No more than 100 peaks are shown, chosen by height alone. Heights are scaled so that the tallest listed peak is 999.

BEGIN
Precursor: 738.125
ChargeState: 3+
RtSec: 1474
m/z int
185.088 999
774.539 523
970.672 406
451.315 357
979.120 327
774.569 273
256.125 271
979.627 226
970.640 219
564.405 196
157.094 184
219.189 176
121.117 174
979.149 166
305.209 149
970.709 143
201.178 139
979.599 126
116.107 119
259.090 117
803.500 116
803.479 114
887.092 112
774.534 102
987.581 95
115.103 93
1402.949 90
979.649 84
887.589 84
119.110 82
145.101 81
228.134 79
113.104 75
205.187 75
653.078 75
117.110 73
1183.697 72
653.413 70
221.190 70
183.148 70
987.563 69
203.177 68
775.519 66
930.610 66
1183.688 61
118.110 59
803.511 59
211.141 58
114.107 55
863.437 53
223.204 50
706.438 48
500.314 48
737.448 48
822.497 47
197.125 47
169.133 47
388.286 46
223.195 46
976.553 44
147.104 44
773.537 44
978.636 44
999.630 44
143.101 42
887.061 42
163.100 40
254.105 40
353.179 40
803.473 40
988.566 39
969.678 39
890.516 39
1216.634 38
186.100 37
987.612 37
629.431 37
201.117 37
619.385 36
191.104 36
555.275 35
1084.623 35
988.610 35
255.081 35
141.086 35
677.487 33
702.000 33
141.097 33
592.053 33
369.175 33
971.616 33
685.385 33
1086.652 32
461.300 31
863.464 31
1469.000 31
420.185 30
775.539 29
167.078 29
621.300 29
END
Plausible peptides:
- (ac)-AAAPSPSSVK(itraq8)PVPLLK(itraq8) (very strong, 99%)
Elemental formula: C88[13C]14H174N24[15N]2O27 | Calculated mass: 2211.3452 Da | Explained intensity: 41% | Backbone bonds with an ion: 9 of 15 | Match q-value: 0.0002 | Protein: UDP-arabinopyranose mutase (Ahy_A05g024137, A0A445D5H5) | Position in protein: 2-17 | Taxon: Arachis hypogaea
Peak identities: y(1) +K(itraq8) = 451.315, y(2) +L = 564.405, y(3) +L = 677.487, y(4) +P = 774.539, y(6) +PV = 970.672, y(7) +K(itraq8) = 1402.949, y(11)^2+ = 887.092, y(12)^2+ +S = 930.610, y(13)^2+ +P = 979.120, y(13)^3+ = 653.078, b(3) +(ac)-AAA = 256.125, b(4) +P = 353.179, b(2)-H2O = 167.078, a(3) = 228.134, int. PSPS = 369.175, int. PSPSSV = 555.275, int. VK(itraq8)P = 629.431, int. SSVK(itraq8) = 706.438, reporter = 113.104, reporter = 114.107, reporter = 115.103, reporter = 116.107, reporter = 117.110, reporter = 118.110, reporter = 119.110, reporter = 121.117, y(13)^3+ isotope = 653.413, y(4) isotope = 775.539, y(11)^2+ isotope = 887.589, y(13)^2+ isotope = 979.627

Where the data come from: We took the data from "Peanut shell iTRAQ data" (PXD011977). The sample was taken from Arachis hypogaea. Sample conditions: run type: fraction series; material: shell; extract: high-pH reversed-phase peptide fraction; itraq channels: mixed treatment conditions. The digesting enzyme was trypsin. Acquisition instrument: TripleTOF 5600.